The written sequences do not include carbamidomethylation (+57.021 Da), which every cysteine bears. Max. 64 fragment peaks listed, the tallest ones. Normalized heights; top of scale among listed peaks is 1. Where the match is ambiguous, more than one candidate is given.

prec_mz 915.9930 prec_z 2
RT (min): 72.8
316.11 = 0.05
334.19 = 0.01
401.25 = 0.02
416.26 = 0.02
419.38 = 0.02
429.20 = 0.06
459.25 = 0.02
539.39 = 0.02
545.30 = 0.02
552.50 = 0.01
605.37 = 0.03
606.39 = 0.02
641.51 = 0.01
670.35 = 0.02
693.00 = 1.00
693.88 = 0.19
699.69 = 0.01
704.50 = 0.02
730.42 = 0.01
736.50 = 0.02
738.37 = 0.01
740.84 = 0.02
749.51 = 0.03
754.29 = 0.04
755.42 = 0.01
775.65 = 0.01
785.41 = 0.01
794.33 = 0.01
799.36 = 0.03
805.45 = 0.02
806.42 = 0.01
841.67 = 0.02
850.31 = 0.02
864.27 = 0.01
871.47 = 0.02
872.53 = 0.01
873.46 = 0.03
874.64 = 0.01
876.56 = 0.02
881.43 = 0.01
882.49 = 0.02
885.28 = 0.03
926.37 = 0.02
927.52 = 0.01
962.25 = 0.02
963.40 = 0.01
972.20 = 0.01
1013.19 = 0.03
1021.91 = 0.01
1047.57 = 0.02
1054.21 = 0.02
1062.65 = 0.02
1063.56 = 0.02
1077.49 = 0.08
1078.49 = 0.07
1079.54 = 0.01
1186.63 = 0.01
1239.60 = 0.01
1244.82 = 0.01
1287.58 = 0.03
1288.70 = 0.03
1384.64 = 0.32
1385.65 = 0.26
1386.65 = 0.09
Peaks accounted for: y5 = 459.25, y10 = 1077.49, y10^2+ = 539.39, y12 = 1287.58, y13 = 1384.64, y13^2+ = 693.00, y14^2+ = 749.51, b7 = 754.29, b3-18 = 316.11, b4-18 = 429.20, b7-18 = 736.50, b7 13C = 755.42, y10 13C = 1078.49, y13 13C = 1385.65
Proposed peptide: VFSIPPLPWGYDGLAAK
Confidence: 90%
Monoisotopic mass: 1829.9716 Da; Cleavages seen: 5 of 16; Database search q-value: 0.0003; Measured neutral mass: 1829.971 Da

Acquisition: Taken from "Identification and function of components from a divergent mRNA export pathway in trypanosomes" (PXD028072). The material is from Trypanosoma cruzi Dm28c. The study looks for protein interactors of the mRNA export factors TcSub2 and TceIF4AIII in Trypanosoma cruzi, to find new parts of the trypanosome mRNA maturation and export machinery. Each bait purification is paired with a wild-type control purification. The sample: strain: Dm28c; genotype: wild type. Enzymatic digestion was performed using trypsin. Spectrometer: LTQ Orbitrap XL ETD. Fragment masses are of low resolution, good to about 0.5 m/z.